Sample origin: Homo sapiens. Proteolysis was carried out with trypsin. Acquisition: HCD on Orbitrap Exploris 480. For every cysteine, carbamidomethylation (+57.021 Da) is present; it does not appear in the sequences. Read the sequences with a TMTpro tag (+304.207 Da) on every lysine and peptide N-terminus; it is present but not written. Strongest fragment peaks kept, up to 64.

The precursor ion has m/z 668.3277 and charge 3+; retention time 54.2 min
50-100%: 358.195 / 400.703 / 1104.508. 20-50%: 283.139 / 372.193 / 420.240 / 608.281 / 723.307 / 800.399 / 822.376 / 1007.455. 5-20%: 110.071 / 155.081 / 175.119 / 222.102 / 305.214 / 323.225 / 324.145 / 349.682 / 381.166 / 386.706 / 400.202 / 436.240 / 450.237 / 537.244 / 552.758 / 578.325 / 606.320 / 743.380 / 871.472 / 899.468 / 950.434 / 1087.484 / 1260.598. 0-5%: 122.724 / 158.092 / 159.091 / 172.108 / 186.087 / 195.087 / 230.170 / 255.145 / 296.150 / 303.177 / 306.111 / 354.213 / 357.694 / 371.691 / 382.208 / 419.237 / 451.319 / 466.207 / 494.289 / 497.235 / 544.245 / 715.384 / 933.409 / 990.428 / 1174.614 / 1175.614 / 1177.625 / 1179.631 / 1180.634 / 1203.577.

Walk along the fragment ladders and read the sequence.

Charge 3+ and m/z 668.3277 put the neutral mass of the precursor at 2001.961 Da.

y ions: C-terminus first, starting mass water plus a proton (19.018):
y1 175.119: +156.101 = R
y? 303.177: +128.058 = a gap that may be Q, or A + G (this step gives no order)
y? 466.207: +163.030 = M(+31.99)
y? 537.244: +71.037 = A
y? 608.281: +71.037 = A
y? 723.307: +115.026 = D
y? 822.376: +99.069 = V
y? 950.434: +128.058 = Q
y? 1007.455: +57.021 = G
y? 1104.508: +97.053 = P
y? 1203.577: +99.069 = V
y? 1260.598: +57.021 = G
From the end of the y ladder to the whole peptide (MH+): 742.37 = an unresolved gap

b series, reading in from the N-terminus, initial value a proton (1.007):
b1 420.240: +419.233 = D with the terminal +304.21
b2 606.320: +186.080 = W
b3 743.380: +137.060 = H
b4 800.399: +57.019 = G
b5 899.468: +99.069 = V

Sequence with mass gaps: DWHGVPGQVDAAM(diox)(128.058 Da)R.

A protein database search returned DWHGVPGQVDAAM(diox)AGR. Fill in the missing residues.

AG weighs 128.059, for the gap of 128.058.
Peptide mass: 2001.965 Da (calculated).

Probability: 90%
Fragment ions:
1104.508  y11
400.703  b4 2+
372.193  b3 2+
608.281  y6
420.240  b1
723.307  y7
1007.455  y10
800.399  b4
283.139  internal PGQ
822.376  y8
110.071  immonium H
606.320  b2
899.468  b5
871.472  a5
1260.598  y13
743.380  b3
537.244  y5
381.166  internal WHG
950.434  y9
175.119  y1
552.758  y11 2+
450.237  b5 2+
1087.484  y11-NH3
155.081  internal PG
324.145  internal WH
305.214  cleaved tag
578.325  a2
296.150  internal WH-CO
990.428  y10-NH3
715.384  a3
497.235  internal PGQVD
195.087  internal HG
933.409  y9-NH3
382.208  internal VPGQ
1203.577  y12
303.177  y3
158.092  y1-NH3
466.207  y4
186.087  internal GQ
544.245  y11-NH3 2+
159.091  immonium W
306.111  internal AAM(diox)